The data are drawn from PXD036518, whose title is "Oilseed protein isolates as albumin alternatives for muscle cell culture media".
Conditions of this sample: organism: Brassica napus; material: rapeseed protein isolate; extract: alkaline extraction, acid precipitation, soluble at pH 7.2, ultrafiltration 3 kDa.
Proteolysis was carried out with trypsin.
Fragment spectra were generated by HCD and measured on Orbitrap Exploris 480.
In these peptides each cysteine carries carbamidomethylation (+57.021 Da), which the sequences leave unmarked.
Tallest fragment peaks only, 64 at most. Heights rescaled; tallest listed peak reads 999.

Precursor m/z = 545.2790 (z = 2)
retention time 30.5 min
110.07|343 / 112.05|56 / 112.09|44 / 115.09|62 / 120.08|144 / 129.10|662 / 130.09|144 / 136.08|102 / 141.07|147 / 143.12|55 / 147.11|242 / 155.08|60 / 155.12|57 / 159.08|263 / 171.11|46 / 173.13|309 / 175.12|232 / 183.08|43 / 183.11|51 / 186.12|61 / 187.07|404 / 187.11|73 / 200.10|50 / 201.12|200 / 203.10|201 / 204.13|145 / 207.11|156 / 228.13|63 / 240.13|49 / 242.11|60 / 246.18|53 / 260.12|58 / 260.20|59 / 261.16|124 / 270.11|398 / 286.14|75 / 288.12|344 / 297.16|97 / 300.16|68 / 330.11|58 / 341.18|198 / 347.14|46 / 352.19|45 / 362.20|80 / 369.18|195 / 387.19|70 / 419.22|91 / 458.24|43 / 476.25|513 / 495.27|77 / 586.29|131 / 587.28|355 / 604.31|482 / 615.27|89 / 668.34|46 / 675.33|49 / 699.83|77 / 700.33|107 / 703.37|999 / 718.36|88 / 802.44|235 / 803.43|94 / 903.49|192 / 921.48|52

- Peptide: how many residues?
  Residues: 12.

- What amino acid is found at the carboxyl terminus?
  K (lysine).

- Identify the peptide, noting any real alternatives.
  GETVVQGGTGGK
Chance of being right: 0.99

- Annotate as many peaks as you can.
  * 703.37 = y8
* 129.10 = y1-H2O
* 476.25 = y6
* 604.31 = y7
* 187.07 = b2
* 270.11 = b3-H2O
* 587.28 = y7-NH3
* 288.12 = b3
* 173.13 = int(TV-CO)
* 159.08 = a2
* 147.11 = y1
* 802.44 = y9
* 201.12 = int(TV)
* 369.18 = b4-H2O
* 903.49 = y10
* 204.13 = y2
* 130.09 = y1-NH3
* 586.29 = y7-H2O
* 261.16 = y3
* 419.22 = y5
* 362.20 = y4
* 187.11 = y2-NH3
* 387.19 = b4
* 228.13 = int(VQ)
* 186.12 = y2-H2O
* 260.12 = a3
* 183.11 = int(TV-H2O)
* 352.19 = y8++
* 458.24 = y6-H2O

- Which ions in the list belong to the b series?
  b2, b3 and b4.

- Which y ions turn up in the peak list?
  y1, y2, y3, y4, y5, y6, y7, y8, y9 and y10.

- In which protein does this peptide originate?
  Late embryogenesis-abundant protein 1a (LEA1a, A0RZH2, Brassica napus), residues 17 to 28; number of other genes with the same peptide: 3.

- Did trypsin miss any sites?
  None were missed.